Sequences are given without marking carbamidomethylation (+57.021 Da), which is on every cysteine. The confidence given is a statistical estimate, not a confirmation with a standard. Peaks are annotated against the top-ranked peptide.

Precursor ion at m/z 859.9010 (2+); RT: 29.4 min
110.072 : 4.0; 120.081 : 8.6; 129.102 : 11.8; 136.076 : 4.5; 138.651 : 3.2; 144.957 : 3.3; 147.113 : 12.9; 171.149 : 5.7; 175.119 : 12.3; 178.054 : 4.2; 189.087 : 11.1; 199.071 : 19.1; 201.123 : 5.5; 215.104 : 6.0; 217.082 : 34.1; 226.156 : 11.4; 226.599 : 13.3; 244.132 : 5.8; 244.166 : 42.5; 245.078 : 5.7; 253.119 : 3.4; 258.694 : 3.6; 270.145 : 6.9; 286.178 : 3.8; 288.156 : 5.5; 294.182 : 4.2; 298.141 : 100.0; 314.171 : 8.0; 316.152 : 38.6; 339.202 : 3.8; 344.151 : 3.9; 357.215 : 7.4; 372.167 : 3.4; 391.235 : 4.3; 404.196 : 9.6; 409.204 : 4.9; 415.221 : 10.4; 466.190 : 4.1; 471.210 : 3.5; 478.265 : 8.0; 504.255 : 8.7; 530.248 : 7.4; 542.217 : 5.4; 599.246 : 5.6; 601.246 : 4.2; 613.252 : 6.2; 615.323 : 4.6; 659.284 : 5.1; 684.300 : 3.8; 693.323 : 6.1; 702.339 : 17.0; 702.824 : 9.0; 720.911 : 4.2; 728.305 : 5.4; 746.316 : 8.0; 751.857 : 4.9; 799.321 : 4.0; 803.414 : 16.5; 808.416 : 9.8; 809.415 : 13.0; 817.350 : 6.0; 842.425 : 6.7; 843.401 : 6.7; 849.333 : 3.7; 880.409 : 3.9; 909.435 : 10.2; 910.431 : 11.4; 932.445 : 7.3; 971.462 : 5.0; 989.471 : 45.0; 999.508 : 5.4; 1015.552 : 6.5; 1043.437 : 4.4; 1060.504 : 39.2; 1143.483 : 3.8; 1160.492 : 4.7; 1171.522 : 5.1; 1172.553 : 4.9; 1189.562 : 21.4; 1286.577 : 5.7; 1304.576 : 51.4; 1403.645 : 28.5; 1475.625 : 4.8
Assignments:
| m/z | ion |
|---|---|
| 110.072 | immonium H |
| 120.081 | immonium F |
| 129.102 | y1-H2O |
| 147.113 | y1 |
| 189.087 | a2 |
| 199.071 | b2-H2O |
| 201.123 | internal TV |
| 215.104 | internal VD |
| 217.082 | b2 |
| 226.156 | y2-H2O |
| 244.166 | y2 |
| 245.078 | internal DE |
| 288.156 | a3 |
| 298.141 | b3-H2O |
| 314.171 | internal VVD |
| 316.152 | b3 |
| 372.167 | internal HSF |
| 391.235 | y3 |
| 415.221 | b4 |
| 478.265 | y4 |
| 530.248 | b5 |
| 615.323 | y5 |
| 659.284 | b6 |
| 693.323 | y13-H2O++ |
| 702.339 | y13++ |
| 751.857 | y14++ |
| 803.414 | y7 |
| 932.445 | y8 |
| 971.462 | y9-H2O |
| 989.471 | y9 |
| 1060.504 | y10 |
| 1171.522 | y11-H2O |
| 1189.562 | y11 |
| 1286.577 | y12-H2O |
| 1304.576 | y12 |
| 1403.645 | y13 |
| 1475.625 | b14 |
Match: DTVVDEAGETSHSFPK 99%
Mods: none
Monoisotopic mass: 1717.7795 Da
Neutral mass: 1717.787 Da
Order taken from the database: D1-T2, T10-S11

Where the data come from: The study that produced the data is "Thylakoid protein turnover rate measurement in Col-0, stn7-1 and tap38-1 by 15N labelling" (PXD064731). Organism: Arabidopsis thaliana. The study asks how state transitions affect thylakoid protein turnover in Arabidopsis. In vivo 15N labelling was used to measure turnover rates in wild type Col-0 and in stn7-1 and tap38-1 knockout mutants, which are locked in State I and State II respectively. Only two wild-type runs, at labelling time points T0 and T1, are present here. Peptides were generated by digestion with trypsin. Note that the data were acquired on Orbitrap Exploris 240 with HCD fragmentation.